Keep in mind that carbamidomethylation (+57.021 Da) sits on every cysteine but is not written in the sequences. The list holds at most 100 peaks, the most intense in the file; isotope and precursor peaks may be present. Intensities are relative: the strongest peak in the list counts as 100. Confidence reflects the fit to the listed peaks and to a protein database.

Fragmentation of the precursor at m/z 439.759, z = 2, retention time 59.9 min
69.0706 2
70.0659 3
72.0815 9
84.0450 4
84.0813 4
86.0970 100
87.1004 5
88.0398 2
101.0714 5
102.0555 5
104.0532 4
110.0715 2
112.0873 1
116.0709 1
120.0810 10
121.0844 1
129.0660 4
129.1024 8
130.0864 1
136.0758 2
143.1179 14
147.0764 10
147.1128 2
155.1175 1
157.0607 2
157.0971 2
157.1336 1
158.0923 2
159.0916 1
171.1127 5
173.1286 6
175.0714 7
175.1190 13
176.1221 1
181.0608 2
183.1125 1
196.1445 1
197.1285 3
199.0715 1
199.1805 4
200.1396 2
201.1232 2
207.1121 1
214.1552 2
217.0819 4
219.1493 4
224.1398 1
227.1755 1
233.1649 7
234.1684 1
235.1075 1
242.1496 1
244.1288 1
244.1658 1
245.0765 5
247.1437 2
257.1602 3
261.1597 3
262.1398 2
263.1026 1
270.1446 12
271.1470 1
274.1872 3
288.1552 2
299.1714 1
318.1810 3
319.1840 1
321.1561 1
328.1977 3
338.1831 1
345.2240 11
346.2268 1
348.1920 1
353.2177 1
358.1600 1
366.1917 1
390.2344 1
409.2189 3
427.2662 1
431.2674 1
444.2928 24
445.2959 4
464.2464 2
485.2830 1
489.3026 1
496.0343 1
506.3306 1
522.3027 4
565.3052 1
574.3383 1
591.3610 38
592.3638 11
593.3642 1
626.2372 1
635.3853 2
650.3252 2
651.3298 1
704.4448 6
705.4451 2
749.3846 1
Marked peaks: imm. V = 72.0815 | imm. L/I = 86.0970 | imm. L/I M+1 = 87.1004 | imm. R-NH3 = 112.0873 | imm. F = 120.0810 | imm. F M+1 = 121.0844 | int. VA-CO = 143.1179 | a2 = 147.0764 | b2-H2O = 157.0607 | y1-NH3 = 158.0923 | int. VA = 171.1127 | int. SI-CO = 173.1286 | b2 = 175.0714 | y1 = 175.1190 | y1 M+1 = 176.1221 | int. SI-H2O = 183.1125 | int. SI = 201.1232 | int. FV-CO = 219.1493 | int. IF-CO = 233.1649 | int. IF-CO M+1 = 234.1684 | int. FV = 247.1437 | y2-NH3 = 257.1602 | int. IF = 261.1597 | b3-H2O = 270.1446 | b3-H2O M+1 = 271.1470 | y2 = 274.1872 | b3 = 288.1552 | int. FVA = 318.1810 | int. FVA M+1 = 319.1840 | y3-NH3 = 328.1977 | y3 = 345.2240 | y3 M+1 = 346.2268 | int. SIF = 348.1920 | y4-NH3 = 427.2662 | int. IFVA = 431.2674 | y4 = 444.2928 | y4 M+1 = 445.2959 | y5-NH3 = 574.3383 | y5 = 591.3610 | y5 M+1 = 592.3638 | y5 M+2 = 593.3642 | y6 = 704.4448 | y6 M+1 = 705.4451
Best match: SSIFVAVR, probability 99%
Molecular formula: C40H67N11O11 | Explained intensity: 75% | Backbone bonds with an ion: 6 of 7 | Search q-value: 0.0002 | Source protein: Complement C3 (LOC127354389, A0A8C4HN87)

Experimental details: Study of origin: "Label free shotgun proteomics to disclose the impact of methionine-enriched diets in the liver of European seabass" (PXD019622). The biological source of the sample is Dicentrarchus labrax. Recorded for this sample: material: liver; time: 85 days of feeding. Proteolytic enzyme: trypsin. The mass spectrometer was Q Exactive.